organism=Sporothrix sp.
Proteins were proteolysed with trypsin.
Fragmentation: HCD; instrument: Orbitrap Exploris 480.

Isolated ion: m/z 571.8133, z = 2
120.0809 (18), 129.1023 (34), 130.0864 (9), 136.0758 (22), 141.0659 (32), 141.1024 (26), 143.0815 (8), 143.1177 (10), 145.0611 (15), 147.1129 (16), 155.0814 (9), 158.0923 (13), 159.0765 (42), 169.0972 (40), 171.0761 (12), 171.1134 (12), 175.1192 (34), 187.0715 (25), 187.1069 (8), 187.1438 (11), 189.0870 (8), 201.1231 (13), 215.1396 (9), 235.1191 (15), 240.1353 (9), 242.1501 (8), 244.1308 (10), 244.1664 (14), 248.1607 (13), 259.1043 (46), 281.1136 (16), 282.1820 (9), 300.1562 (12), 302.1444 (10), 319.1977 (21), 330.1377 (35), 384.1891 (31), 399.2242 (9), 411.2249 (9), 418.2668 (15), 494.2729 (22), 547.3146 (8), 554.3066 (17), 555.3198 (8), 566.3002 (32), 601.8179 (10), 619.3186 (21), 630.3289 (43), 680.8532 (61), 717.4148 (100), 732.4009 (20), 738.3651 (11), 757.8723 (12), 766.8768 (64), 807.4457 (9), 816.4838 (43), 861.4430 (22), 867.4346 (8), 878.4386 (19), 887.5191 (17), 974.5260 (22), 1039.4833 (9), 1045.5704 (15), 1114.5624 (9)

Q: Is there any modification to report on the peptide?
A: Nope.

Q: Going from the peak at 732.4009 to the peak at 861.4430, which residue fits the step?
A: The distance between the peaks is 129.0421, which fits the residue mass of glutamate (E), 129.0426.

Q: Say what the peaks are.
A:
mz,ion
169.0972,b2
175.1192,y1
141.1024,a2
861.4430,y7
974.5260,y8
619.3186,y5
732.4009,y6
1045.5704,y9
158.0923,y1-NH3
282.1820,b3
411.2249,b4

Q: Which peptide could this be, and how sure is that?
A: PALEISTQQR, probability 0.99

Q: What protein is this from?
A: Chaperonin (HSP60, A0ABP0BD99, Sporothrix eucalyptigena), residues 268 to 277 (other genes whose proteins hold it: 1).

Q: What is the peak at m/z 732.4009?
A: The peak at m/z 732.4009 comes from y6, that is, the last 6 residues (ISTQQR), charge 1+.

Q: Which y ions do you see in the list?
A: y1, y5, y6, y7, y8 and y9.

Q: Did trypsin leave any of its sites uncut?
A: Missed cleavages: none.